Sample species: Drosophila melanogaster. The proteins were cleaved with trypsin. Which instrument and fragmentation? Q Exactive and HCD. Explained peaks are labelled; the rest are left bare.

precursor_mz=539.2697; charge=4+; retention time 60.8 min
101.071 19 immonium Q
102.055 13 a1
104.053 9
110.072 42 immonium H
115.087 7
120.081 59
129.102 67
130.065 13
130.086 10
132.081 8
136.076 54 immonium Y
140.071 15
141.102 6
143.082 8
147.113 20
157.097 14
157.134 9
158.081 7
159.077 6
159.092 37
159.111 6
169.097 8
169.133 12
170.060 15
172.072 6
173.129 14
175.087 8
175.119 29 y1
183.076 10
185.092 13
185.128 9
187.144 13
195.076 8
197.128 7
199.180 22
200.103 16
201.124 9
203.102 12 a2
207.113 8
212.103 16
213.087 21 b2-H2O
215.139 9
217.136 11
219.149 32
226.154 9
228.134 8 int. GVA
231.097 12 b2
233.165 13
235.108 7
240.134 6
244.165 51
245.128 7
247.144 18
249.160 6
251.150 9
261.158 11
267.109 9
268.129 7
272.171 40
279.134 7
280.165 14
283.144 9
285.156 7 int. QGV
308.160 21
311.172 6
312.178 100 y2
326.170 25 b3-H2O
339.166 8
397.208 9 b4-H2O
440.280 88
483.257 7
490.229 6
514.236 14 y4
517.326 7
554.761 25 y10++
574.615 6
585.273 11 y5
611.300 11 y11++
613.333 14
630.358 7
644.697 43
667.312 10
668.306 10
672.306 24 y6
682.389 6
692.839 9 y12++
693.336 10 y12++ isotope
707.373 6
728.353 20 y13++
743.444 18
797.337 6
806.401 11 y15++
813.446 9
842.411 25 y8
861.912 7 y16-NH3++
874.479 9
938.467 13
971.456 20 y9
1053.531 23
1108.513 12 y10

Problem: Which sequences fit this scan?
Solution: {"ETLAQGVAYLHEGLSASDHR": 0.99}

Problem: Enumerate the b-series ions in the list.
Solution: b2.

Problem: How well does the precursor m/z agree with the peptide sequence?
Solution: Error in ppm: -0.2 (calculated m/z 539.2698).

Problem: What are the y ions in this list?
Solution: y1, y2, y4, y5, y6, y8, y9, y10, y11, y12, y13 and y15.